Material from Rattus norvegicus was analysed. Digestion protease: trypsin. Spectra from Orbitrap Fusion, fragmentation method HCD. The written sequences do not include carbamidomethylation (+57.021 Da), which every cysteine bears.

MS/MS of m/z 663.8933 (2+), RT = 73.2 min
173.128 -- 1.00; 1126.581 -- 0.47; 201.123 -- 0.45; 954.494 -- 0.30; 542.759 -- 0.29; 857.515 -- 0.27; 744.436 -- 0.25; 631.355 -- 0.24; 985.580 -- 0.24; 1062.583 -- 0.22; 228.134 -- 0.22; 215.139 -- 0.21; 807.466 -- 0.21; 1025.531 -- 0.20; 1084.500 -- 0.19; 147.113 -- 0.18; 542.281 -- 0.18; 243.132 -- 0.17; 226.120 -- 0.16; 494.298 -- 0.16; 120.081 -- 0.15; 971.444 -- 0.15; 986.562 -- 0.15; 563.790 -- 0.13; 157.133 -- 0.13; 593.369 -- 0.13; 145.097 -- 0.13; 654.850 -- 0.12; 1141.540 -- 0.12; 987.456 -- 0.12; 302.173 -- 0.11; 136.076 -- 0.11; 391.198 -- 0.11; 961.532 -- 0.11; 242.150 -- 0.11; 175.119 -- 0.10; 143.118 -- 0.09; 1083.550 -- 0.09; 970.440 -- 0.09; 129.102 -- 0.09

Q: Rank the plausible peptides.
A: ELVQLLQQTVR
Posterior probability: 99%

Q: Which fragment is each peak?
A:
175.119  y1
215.139  a2
243.132  b2
631.355  y5
744.436  y6
807.466  b7-NH3
857.515  y7
985.580  y8
Probable second peptide in the scan: TVTAM[Oxidation]DVVYALK, 2+, precursor 663.85. Ions: y1 147.113, b2 201.123, b3 302.173, y4 494.298, y5 593.369, y8 954.494, y9 1025.531, y10 1126.581